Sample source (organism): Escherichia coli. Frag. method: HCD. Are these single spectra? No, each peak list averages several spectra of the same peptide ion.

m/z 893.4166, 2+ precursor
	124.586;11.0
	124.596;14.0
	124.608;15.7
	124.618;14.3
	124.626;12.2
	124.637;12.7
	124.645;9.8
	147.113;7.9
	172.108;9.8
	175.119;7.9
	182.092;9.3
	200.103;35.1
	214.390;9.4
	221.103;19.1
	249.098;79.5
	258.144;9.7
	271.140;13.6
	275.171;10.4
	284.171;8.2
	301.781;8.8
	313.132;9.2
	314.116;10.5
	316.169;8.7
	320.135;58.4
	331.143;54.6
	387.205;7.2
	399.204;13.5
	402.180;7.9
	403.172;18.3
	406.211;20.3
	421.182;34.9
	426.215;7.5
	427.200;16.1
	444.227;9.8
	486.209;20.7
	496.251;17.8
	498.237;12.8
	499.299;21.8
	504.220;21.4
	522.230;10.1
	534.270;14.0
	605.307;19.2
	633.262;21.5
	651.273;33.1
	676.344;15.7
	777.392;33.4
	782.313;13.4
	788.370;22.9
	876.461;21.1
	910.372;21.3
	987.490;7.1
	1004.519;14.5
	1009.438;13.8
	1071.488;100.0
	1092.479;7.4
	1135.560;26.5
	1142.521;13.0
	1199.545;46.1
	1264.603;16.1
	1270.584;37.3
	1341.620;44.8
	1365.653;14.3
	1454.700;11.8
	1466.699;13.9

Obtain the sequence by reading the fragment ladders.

The precursor sits at m/z 893.4166 with charge 2+, so the neutral mass is 1784.819 Da.

The y-ion series, read from the C-terminus, with a start of 19.018 (water plus a proton):
y1 147.113: +128.095 = K
y2 275.171: +128.058 = Q
y3 406.211: +131.040 = M
y4 534.270: +128.059 = Q
y5 605.307: +71.037 = A
y6 676.344: +71.037 = A
y7 777.392: +101.048 = T
y8 876.461: +99.069 = V
y9 1004.519: +128.058 = Q
y10 1135.560: +131.041 = M
y11 1264.603: +129.043 = E
y12 1365.653: +101.050 = T
y13 1466.699: +101.046 = T
Taking the last y ion from MH+ leaves 319.13 = a gap (residues unknown)

We read the b series from the N-terminus, starting from a proton (1.007):
b2 249.098: +248.091 = possibly M(+15.99) + T (order not shown)
b3 320.135: +71.037 = A
b4 421.182: +101.047 = T
b5 522.230: +101.048 = T
b6 651.273: +129.043 = E
b7 782.313: +131.040 = M
b8 910.372: +128.059 = Q
b9 1009.438: +99.066 = V

Together the steps give <248.091>ATTEMQVTAAQMQK, with each open stretch written as its mass.

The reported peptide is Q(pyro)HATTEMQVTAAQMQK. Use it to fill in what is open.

248.091: Q(pyro)H, 248.091 by calculation
Its calculated mass is 1784.819 Da, and the precursor gives 1784.819.

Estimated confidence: confident, 99%
Assigned peaks: b2 249.098, b3 320.135, internal AQM 331.143, internal AQ 200.103, b4 421.182, y7 777.392, b6 651.273, y10 1135.560, b6-H2O 633.262, b5-H2O 504.220, b8 910.372, y8 876.461, y3 406.211, y5 605.307, a2 221.103, b4-H2O 403.172, y11 1264.603, y6 676.344, y9 1004.519, y12 1365.653, y4 534.270, y13 1466.699, b9 1009.438, internal AAQ 271.140, b7 782.313, y2 275.171, b5 522.230, internal AQ-CO 172.108, y2-NH3 258.144, y1 147.113, internal AAQM 402.180, b10-H2O 1092.479, y9-NH3 987.490